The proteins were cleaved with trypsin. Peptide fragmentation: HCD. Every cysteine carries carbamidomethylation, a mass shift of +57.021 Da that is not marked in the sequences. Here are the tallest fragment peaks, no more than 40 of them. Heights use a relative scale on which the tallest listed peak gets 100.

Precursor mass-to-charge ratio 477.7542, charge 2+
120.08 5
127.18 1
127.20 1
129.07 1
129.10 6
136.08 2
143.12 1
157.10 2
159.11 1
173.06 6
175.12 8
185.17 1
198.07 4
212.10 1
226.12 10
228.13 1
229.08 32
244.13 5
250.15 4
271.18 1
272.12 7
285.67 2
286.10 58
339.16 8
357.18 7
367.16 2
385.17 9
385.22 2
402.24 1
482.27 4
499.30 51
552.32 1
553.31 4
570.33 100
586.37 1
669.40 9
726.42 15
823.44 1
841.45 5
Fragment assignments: internal GV-CO (129.10); internal GV (157.10); internal DG (173.06); y1+ (175.12); internal PN (212.10); internal NL (228.13); b2+ (229.08); y4++ (250.15); y2-NH3+ (271.18); internal DGV (272.12); y5++ (285.67); b3+ (286.10); a4+ (357.18); b4-H2O+ (367.16); b4+ (385.17); y3-NH3+ (385.22); y3+ (402.24); y4-NH3+ (482.27); y4+ (499.30); y5-NH3+ (553.31); y5+ (570.33); y6+ (669.40); y7+ (726.42); y8-H2O+ (823.44); y8+ (841.45)
Candidate: [+42.0106]-ADGVAPNLR
Confidence: secure, 99%
Elemental formula: C40H67N13O14
Intensity explained: 88%
Bond coverage: 7 of 8
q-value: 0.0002